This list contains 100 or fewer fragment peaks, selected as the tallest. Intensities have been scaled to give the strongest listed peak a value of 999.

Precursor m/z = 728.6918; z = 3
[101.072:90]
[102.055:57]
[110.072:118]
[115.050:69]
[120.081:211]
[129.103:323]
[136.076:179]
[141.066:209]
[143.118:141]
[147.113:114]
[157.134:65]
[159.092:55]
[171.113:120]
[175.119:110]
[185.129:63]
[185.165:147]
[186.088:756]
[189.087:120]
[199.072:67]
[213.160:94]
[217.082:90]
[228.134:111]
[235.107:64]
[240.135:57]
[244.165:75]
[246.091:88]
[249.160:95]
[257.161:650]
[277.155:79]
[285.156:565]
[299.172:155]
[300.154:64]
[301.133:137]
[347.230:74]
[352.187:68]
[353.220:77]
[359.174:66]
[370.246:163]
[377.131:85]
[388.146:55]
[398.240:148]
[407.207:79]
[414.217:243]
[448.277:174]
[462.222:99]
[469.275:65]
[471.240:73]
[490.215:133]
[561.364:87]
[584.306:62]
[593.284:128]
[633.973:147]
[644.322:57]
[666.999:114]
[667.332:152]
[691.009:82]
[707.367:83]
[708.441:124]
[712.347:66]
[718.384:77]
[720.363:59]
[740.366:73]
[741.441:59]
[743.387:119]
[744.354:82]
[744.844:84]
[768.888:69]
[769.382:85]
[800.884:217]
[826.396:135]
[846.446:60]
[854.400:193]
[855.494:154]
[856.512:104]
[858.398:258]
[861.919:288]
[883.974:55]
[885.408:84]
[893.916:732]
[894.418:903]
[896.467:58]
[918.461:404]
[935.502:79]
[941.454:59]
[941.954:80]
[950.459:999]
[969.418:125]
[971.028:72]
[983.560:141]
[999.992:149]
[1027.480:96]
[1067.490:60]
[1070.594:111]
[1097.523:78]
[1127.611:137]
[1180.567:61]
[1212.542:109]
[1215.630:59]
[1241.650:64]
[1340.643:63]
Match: GGAVLADIM[Oxidation]KDKDNFWMTR
Estimated confidence: almost certain, 99%
Modifications: oxidation on M9
Theoretical neutral mass: 2183.0503 Da
Mass error: +1.5 ppm
Intensity explained: 57%
Bond coverage: 14 of 18
Organism: Homo sapiens
Neutral mass: 2183.054 Da
Order not fixed by the main ion series: I8-M9, N14-F15, M17-T18
Peaks accounted for: y15 2+ 950.459 | y14 2+ iso1 894.418 | b3 186.088 | y14 2+ 893.916 | a4 257.161 | b4 285.156 | y15-CH4SO 2+ 918.461 | y14-CH4SO 2+ 861.919 | y13 2+ 858.398 | y12 2+ 800.884 | Imm-F 120.081 | y6 854.400 | a5 370.246 | y16 3+ iso1 667.332 | y16 2+ 999.992 | b5 398.240 | y13-CH4SO 2+ 826.396 | y4 593.284 | y7 969.418 | y16 3+ 666.999 | int GAV 228.134 | y1 175.119 | y9 1212.542 | y14-NH3 2+ 885.408 | y15-NH3 2+ 941.954 | y3 407.207 | y8 1097.523 | b2 115.050 | y12-CH4SO 2+ 768.888 | b6 469.275 | int LAD 300.154 | y10 1340.643 | b7 584.306 | y15-H2O 2+ 941.454 | Imm-W 159.092

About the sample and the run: Sample organism: Homo sapiens. Sample conditions: extract: K-GG peptide immunoprecipitation. MS/MS fragmentation: HCD.